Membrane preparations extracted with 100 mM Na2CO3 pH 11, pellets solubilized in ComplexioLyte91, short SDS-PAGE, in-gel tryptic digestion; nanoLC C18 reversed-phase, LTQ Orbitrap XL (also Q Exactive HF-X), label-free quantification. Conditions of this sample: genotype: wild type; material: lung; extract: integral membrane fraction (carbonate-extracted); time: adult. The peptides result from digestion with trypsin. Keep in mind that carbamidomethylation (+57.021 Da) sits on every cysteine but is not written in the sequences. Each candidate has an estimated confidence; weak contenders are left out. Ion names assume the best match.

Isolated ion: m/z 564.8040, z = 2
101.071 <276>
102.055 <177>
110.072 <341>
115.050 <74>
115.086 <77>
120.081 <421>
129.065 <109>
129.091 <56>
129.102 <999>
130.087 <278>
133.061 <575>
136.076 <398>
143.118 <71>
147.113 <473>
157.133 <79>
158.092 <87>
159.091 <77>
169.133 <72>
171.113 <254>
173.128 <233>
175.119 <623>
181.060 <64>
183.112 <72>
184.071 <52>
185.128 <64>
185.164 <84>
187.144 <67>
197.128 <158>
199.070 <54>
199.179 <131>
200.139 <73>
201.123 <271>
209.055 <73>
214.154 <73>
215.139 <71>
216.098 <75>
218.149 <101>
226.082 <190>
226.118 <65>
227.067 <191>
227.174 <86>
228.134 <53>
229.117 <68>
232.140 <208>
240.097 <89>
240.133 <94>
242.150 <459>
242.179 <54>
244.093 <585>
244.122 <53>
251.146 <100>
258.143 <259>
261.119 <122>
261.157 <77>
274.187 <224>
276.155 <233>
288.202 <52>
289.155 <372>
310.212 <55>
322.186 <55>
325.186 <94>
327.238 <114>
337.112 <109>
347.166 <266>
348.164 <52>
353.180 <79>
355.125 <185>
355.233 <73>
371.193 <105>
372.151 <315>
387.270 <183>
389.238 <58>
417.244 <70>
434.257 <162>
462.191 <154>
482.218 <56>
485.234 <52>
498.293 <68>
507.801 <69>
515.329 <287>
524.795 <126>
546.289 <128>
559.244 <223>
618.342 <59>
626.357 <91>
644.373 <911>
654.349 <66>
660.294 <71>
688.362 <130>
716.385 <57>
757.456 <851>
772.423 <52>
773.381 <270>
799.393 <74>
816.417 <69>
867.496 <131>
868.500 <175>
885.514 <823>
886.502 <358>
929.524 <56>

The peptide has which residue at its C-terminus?
It is arginine (R).

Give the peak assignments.
y(1) at 175.12, y(2) at 274.19, y(3) at 387.27, y(4) at 515.33, y(5) at 644.37, y(6) at 757.46, y(7) at 885.51, b(2) at 244.09, b(3) at 372.15, b(4) at 485.23, y(1)-NH3 at 158.09, y(5)-H2O at 626.36, y(7)-H2O at 867.50, y(7)-H2O^2 at 434.26, b(2)-H2O at 226.08, b(2)-NH3 at 227.07, b(3)-NH3 at 355.13, a(2) at 216.10, int. QIE-H2O at 353.18, int. QIE at 371.19, Q immonium at 101.07, E immonium at 102.06

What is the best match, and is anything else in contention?
DQQIEQLVR
Est. probability: 99%